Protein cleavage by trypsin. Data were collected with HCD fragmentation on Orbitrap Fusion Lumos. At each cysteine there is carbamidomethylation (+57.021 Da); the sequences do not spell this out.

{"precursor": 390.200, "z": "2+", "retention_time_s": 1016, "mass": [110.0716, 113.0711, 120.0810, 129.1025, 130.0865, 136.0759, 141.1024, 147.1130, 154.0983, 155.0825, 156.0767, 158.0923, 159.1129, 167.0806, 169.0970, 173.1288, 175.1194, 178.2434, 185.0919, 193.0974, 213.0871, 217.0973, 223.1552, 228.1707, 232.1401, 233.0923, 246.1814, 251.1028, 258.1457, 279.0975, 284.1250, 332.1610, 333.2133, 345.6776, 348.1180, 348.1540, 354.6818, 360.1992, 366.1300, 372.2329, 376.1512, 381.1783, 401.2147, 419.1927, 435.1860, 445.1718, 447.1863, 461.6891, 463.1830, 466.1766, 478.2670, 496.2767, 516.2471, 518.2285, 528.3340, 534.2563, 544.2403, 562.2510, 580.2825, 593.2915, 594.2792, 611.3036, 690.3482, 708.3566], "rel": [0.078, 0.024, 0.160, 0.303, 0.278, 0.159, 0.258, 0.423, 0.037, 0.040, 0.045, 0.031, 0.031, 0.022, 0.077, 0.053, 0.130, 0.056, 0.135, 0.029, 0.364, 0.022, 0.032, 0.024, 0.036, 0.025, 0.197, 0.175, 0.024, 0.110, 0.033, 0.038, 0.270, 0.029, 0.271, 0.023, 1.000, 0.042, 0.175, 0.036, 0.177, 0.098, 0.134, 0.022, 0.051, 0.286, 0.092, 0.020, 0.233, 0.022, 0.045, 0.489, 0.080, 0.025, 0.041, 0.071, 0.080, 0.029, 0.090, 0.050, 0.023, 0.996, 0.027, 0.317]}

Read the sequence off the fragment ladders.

Given a precursor m/z of 390.200 and a charge of 2+, the neutral mass equals 778.385 Da.

y ions: C-terminus first, starting mass water plus a proton (19.018):
y1 147.1130: +128.0952 = K
y2 246.1814: +99.0684 = V
y3 333.2133: +87.0319 = S
y4 496.2767: +163.0634 = Y
y5 611.3036: +115.0269 = D
y6 708.3566: +97.0530 = P
From: last y ion; to: whole peptide (MH+); difference: 71.04 = A

b series | from N-terminus | start H+ (1.007):
b2 169.0970: +168.0897 = possibly A + P
b3 284.1250: +115.0280 = D
b4 447.1863: +163.0613 = Y
MH+ - H2O - last b ion: 314.20 = a stretch that the mass alone does not identify

The matched sequence, APDYSVK, has a theoretical mass of 778.386 Da.

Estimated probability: 0.99
Peak assignments: y(1) 147.1130; y(2) 246.1814; y(3) 333.2133; y(4) 496.2767; y(5) 611.3036; y(6) 708.3566; y(6)++ 354.6818; b(2) 169.0970; b(3) 284.1250; b(4) 447.1863; y(1)-H2O 129.1025; y(1)-NH3 130.0865; y(2)-H2O 228.1707; y(4)-H2O 478.2670; y(5)-H2O 593.2915; y(5)-NH3 594.2792; y(6)-H2O 690.3482; y(6)-H2O++ 345.6776; a(2) 141.1024; a(4) 419.1927; int PD-CO 185.0919; int PD 213.0871; int YS-H2O 233.0923; int YS 251.1028; int DY 279.0975; int DYS-H2O 348.1180; int DYS 366.1300; int PDY 376.1512; int PDYS 463.1830; int PDYSV 562.2510; immonium Y 136.0759